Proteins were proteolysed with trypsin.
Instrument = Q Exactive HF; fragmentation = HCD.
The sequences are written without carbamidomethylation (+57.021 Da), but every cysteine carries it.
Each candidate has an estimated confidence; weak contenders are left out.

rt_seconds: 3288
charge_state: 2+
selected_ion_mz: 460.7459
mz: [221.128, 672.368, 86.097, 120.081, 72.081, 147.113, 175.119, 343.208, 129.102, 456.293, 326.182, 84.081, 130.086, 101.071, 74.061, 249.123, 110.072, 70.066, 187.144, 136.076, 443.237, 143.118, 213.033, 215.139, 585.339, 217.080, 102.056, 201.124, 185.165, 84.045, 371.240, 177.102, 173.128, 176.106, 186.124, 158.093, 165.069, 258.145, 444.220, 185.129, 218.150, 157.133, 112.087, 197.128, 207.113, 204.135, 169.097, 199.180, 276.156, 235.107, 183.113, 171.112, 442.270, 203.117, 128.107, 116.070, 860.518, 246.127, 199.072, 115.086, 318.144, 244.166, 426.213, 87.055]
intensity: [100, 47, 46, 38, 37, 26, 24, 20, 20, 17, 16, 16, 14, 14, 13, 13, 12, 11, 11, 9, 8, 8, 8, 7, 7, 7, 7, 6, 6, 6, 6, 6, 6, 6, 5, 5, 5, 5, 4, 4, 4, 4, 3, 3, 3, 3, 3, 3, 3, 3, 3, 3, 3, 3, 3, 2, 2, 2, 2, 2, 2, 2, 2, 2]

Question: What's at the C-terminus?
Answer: The residue is arginine (R).

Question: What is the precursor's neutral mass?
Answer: 919.477 Da = 2 × (m/z − 1.00728).

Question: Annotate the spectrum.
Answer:
175.119  y1+ +R
343.208  y3+ +PA
456.293  y4+ +I
585.339  y5+ +E
672.368  y6+ +S
249.123  b2+ +TF
158.093  y1-NH3+
326.182  y3-NH3+
318.144  b3-H2O+
74.061  a1+
221.128  a2+
169.097  int. PA
199.072  int. SE-H2O
207.113  int. FS-CO
217.080  int. SE
235.107  int. FS
70.066  imm. P
84.045  imm. E-H2O
86.097  imm. L/I
102.056  imm. E
112.087  imm. R-NH3
120.081  imm. F

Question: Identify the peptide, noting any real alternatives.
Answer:
1. TFSEIPAR (confidence 0.99)